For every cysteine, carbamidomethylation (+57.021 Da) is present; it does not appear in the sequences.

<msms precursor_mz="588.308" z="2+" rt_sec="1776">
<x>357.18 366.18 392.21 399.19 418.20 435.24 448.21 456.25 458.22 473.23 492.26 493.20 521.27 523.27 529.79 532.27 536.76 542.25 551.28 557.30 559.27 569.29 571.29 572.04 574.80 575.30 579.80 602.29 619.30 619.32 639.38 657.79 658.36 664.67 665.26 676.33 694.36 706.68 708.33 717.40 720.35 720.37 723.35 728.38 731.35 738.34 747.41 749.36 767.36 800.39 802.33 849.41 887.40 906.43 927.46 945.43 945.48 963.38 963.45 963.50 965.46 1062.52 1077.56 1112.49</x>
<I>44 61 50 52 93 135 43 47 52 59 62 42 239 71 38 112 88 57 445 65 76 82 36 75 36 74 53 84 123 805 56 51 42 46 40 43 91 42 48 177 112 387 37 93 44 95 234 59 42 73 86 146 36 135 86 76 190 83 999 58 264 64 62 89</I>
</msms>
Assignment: LVGGETPSPRY (0.99)
Bonds covered: 7 of 10 | Observed mass: 1174.601 Da | Order taken from the database: P7-S8, P9-Y11
Fragment ions: 435.24 (y3) | 619.32 (y5) | 720.37 (y6) | 849.41 (y7) | 906.43 (y8) | 963.45 (y9) | 1062.52 (y10) | 456.25 (b5) | 557.30 (b6) | 418.20 (y3-NH3) | 602.29 (y5-NH3) | 473.23 (y9-H2O^2+) | 579.80 (precursor-NH3^2+)

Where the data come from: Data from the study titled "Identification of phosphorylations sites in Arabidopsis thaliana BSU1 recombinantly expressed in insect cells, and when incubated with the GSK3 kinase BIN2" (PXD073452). Sample origin: Arabidopsis thaliana. Cleaved with chymotrypsin.